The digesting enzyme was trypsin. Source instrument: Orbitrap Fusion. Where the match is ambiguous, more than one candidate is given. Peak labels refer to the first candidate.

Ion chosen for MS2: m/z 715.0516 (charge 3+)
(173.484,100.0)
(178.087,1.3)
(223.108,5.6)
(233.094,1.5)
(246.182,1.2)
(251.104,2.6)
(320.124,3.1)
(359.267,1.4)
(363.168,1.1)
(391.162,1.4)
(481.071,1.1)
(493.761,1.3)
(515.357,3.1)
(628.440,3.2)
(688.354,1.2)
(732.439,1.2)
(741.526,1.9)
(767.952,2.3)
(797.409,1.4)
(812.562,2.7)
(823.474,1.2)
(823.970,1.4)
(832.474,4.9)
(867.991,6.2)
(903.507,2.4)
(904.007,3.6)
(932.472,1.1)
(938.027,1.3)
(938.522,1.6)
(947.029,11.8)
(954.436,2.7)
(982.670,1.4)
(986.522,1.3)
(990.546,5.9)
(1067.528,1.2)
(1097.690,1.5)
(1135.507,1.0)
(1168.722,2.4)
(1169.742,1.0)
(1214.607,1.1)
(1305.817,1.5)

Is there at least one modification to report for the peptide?
No, nothing to report.

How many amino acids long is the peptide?
It has 22 residues.

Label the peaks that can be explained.
246.182 = y2 +VK, 359.267 = y3 +L, 515.357 = y5 +GV, 628.440 = y6 +I, 741.526 = y7 +I, 812.562 = y8 +A, 982.670 = y10 +GL, 1097.690 = y11 +D, 1168.722 = y12 +A, 732.439 = y15^2+ +ASH, 767.952 = y16^2+ +A, 832.474 = y17^2+ +E, 867.991 = y18^2+ +A, 903.507 = y19^2+ +A, 947.029 = y20^2+ +S, 990.546 = y21^2+ +S, 251.104 = b2 +YS, 823.474 = y17-18^2+, 823.970 = y17-17^2+, 938.027 = y20-18^2+, 938.522 = y20-17^2+, 233.094 = b2-18, 320.124 = b3-18, 391.162 = b4-18, 223.108 = a2, 904.007 = y19^2+ iso1

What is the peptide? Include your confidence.
YSSAAEAASHADGLAIIGVLVK
How sure: confident, 99%

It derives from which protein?
Carbonic anhydrase (CA1, A0A8D0JYP3), residues 135 to 156.

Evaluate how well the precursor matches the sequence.
+0.4 ppm, based on a calculated m/z of 715.0513.